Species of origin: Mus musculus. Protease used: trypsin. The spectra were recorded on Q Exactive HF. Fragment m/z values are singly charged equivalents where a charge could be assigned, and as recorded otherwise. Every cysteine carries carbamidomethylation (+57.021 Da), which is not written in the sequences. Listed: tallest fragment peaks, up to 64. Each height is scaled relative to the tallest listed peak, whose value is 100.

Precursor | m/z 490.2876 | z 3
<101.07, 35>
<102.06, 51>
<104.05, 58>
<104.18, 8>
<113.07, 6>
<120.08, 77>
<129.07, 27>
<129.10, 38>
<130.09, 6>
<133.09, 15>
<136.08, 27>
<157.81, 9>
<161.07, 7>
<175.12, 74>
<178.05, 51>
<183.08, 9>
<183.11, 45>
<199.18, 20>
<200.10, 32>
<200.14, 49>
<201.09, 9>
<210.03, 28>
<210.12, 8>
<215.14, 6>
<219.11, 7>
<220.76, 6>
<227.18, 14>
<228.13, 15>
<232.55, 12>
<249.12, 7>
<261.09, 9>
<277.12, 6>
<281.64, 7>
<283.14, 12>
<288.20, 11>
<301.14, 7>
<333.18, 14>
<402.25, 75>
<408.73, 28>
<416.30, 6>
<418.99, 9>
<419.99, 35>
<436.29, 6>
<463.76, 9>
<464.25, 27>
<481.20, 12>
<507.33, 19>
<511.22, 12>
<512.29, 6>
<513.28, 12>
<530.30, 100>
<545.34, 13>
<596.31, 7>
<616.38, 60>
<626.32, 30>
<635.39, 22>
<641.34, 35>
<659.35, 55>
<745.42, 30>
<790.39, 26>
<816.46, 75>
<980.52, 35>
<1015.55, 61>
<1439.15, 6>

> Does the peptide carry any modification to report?
Negative.

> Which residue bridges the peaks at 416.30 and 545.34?
With a residue mass of 129.04, glutamate (E) matches the gap of 129.04.

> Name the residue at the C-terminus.
R, that is, arginine.

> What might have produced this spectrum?
QVLLAQAEAEKIR (near certain)

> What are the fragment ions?
816.46 = y7, 175.12 = y1, 1015.55 = y9, 616.38 = y5, 102.06 = imm E, 200.14 = a2, 101.07 = a1, 745.42 = y6, 408.73 = y7^2, 464.25 = y8-NH3^2, 635.39 = b6-H2O, 507.33 = b5-H2O, 228.13 = b2, 545.34 = y4, 288.20 = y2, 463.76 = y8-H2O^2, 210.12 = b2-H2O, 436.29 = b4-H2O, 416.30 = y3